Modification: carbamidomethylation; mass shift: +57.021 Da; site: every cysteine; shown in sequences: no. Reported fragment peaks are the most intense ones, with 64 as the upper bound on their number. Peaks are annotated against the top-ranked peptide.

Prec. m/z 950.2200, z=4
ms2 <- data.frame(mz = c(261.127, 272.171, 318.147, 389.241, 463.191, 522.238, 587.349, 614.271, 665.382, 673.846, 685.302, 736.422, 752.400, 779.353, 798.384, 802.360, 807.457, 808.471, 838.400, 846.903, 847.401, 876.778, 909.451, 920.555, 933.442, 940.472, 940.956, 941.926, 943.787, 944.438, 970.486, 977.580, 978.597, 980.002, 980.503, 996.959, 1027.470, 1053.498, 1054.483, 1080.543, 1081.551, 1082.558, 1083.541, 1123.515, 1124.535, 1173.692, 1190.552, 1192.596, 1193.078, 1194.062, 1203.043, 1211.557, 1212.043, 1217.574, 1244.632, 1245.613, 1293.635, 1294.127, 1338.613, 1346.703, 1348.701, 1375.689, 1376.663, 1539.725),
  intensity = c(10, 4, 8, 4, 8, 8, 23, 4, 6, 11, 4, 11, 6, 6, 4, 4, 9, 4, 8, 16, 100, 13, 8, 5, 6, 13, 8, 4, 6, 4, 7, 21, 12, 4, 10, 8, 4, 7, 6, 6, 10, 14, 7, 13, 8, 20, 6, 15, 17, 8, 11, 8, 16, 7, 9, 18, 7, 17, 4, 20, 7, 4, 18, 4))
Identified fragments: 272.171 y4++ | 940.472 y14++ | 1217.574 b29+++
Proposed peptides:
* [Carbamyl]-QWLIEQIDSSMYPGLIWENEEKSMFRIPWK with an M+1 precursor: 30%
* [Carbamyl]-QWLIEQIDSSMYPGLIWEN[Deamidated]EEKSMFRIPWK: 15%
Neutral mass: 3796.851 Da (M+1 peak)

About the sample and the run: Material from Homo sapiens was analysed. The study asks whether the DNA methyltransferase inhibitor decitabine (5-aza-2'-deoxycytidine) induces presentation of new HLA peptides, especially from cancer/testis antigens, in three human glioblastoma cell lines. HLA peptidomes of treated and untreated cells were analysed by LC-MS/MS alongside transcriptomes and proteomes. Recorded for this sample: material: glioblastoma cell line cells. The technique used to fragment the peptides was HCD.